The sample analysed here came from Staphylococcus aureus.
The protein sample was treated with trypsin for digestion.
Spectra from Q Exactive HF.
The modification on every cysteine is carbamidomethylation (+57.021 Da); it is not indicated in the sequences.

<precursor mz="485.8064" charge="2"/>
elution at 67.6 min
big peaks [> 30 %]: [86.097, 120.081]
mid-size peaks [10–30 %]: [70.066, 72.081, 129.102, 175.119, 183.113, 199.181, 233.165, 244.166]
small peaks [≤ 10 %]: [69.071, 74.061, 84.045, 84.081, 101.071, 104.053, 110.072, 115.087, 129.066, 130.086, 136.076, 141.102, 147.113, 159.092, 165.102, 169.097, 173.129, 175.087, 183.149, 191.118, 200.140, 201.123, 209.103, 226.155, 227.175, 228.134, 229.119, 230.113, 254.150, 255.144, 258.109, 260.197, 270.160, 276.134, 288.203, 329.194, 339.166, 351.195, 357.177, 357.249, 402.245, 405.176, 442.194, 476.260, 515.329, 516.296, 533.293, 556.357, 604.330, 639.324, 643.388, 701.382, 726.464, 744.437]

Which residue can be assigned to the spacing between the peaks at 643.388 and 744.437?
The gap is 101.049, which matches threonine (T), residue mass 101.048.

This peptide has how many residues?
Residue count: 8.

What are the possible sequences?
ILTQLNIR - very high

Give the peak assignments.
{"74.061": "immonium T", "84.045": "immonium Q-NH3", "86.097": "immonium L/I", "101.071": "immonium Q", "175.119": "y1", "199.181": "a2", "227.175": "b2", "288.203": "y2", "402.245": "y3", "515.329": "y4", "643.388": "y5", "744.437": "y6"}